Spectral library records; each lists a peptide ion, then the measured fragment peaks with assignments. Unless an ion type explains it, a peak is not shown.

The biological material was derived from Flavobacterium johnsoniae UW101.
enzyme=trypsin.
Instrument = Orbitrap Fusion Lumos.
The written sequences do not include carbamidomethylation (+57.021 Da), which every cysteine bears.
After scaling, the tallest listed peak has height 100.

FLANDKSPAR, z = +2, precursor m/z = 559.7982
112.09 1 immonium R-17
120.08 50 immonium F
157.13 3 int. LA-28
158.09 3 y1-17
175.12 16 y1
185.13 4 int. LA
186.09 6 int. AN
233.16 90 a2
244.13 4 int. DK
261.16 57 b2
279.67 2 y5^2
314.18 2 b3-18
332.20 12 b3
337.18 11 y6^2
343.21 14 y3
358.17 3 int. NDK
385.20 2 y7-18^2
385.69 6 y7-17^2
394.20 17 y7^2
413.21 3 y4-17
420.72 3 y8-18^2
421.21 8 y8-17^2
429.21 2 b4-17
429.72 34 y8^2
430.24 34 y4
486.26 25 y9^2
551.29 10 precursor-17^2
655.35 8 y6-18
656.34 7 y6-17
673.36 58 y6
769.39 2 y7-18
770.37 12 y7-17
787.40 50 y7
840.43 4 y8-18
841.41 20 y8-17
858.44 100 y8
971.52 5 y9
Conf.: firm

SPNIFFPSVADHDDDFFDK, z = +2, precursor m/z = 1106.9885
157.10 21 a2
184.11 14 int. PN-28
185.09 62 b2
200.14 28 int. NI-28
212.10 80 int. PN
228.13 16 int. NI
253.09 12 int. DH
261.16 8 int. IF
262.14 24 y2
267.15 10 int. FF-28
271.14 8 a3
281.12 30 b3-18
282.11 14 b3-17
295.14 7 int. FF
299.13 100 b3
325.19 58 int. PNI
368.12 12 int. DHD
375.20 11 int. NIF
384.22 100 a4
394.21 16 b4-18
395.19 11 b4-17
409.21 18 y3
412.22 94 b4
439.16 8 int. ADHD
470.22 19 int. PSVAD
472.25 14 int. PNIF
483.15 27 int. DHDD
531.29 34 a5
541.28 18 b5-18
542.26 15 b5-17
556.28 24 y4
559.29 37 b5
607.28 17 int. PSVADH
671.30 21 y5
678.36 10 a6
688.34 12 b6-18
706.35 12 b6
754.32 10 y13^2
786.33 26 y6
901.35 31 y7
1020.40 14 y8-18
1038.41 90 y8
1153.44 27 y9
1206.47 7 y10-18
1224.48 35 y10
1323.54 11 y11
1410.58 17 y12
1489.62 25 y13-18
1507.63 92 y13
1654.69 20 y14
1801.76 12 y15
Conf.: firm